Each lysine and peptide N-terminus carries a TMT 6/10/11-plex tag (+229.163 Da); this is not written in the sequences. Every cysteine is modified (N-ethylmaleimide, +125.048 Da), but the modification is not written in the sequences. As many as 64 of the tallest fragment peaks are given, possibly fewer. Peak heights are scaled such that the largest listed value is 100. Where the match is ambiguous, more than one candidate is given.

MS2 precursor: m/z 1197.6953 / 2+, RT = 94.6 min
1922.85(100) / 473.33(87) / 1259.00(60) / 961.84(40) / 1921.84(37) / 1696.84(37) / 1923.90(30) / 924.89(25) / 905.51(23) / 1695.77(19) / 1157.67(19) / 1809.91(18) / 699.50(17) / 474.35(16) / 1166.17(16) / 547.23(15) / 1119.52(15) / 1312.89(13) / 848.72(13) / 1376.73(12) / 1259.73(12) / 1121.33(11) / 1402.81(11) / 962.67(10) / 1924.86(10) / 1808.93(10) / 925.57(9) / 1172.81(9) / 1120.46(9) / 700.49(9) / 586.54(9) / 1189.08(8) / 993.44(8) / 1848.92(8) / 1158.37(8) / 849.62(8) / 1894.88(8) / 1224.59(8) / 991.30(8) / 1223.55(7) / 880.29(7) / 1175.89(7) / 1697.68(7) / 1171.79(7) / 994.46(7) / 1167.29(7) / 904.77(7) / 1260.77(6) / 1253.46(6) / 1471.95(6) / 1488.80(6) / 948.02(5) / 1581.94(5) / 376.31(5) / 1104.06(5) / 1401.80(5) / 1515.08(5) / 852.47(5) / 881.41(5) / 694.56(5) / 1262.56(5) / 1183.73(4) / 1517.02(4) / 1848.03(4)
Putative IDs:
  MADFWLTEKDLIPK [confident]
Modifications: only the fixed ones
Calculated monoisotopic mass: 2393.3637 Da
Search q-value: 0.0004
Matched peaks:
1922.85(100) "unknown" / 473.33(87) "y(2)" / 1259.00(60) "unknown" / 961.84(40) "b(12)²⁺" / 1921.84(37) "b(12)" / 1696.84(37) "unknown" / 1923.90(30) "unknown" / 924.89(25) "y(11)²⁺" / 905.51(23) "unknown" / 1695.77(19) "b(10)" / 1157.67(19) "unknown" / 1809.91(18) "unknown" / 699.50(17) "y(4)" / 474.35(16) "y(2) M+1" / 1166.17(16) "unknown" / 547.23(15) "b(3)" / 1119.52(15) "unknown" / 1312.89(13) "unknown" / 848.72(13) "unknown" / 1376.73(12) "unknown" / 1259.73(12) "unknown" / 1121.33(11) "unknown" / 1402.81(11) "unknown" / 962.67(10) "unknown" / 1924.86(10) "unknown" / 1808.93(10) "b(11)" / 925.57(9) "unknown" / 1172.81(9) "unknown" / 1120.46(9) "unknown" / 700.49(9) "y(4) M+1" / 586.54(9) "y(3)" / 1189.08(8) "unknown" / 993.44(8) "b(6)" / 1848.92(8) "unknown" / 1158.37(8) "unknown" / 849.62(8) "unknown" / 1894.88(8) "unknown" / 1224.59(8) "unknown" / 991.30(8) "unknown" / 1223.55(7) "b(8)" / 880.29(7) "b(5)" / 1175.89(7) "unknown" / 1697.68(7) "unknown" / 1171.79(7) "y(6)" / 994.46(7) "unknown" / 1167.29(7) "unknown" / 904.77(7) "unknown" / 1260.77(6) "unknown" / 1253.46(6) "unknown" / 1471.95(6) "unknown" / 1488.80(6) "unknown" / 948.02(5) "unknown" / 1581.94(5) "unknown" / 376.31(5) "y(1)" / 1104.06(5) "unknown" / 1401.80(5) "y(8)" / 1515.08(5) "unknown" / 852.47(5) "a(5)" / 881.41(5) "b(5) M+1" / 694.56(5) "unknown" / 1262.56(5) "unknown" / 1183.73(4) "unknown" / 1517.02(4) "unknown" / 1848.03(4) "y(11)"

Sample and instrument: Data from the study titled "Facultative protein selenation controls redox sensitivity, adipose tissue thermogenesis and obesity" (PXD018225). Biological source: Mus musculus. Digestion was done with trypsin. Mass spectrometer: LTQ Orbitrap Velos. Fragmentation method: CID. Expect fragment mass errors of up to 0.5 m/z.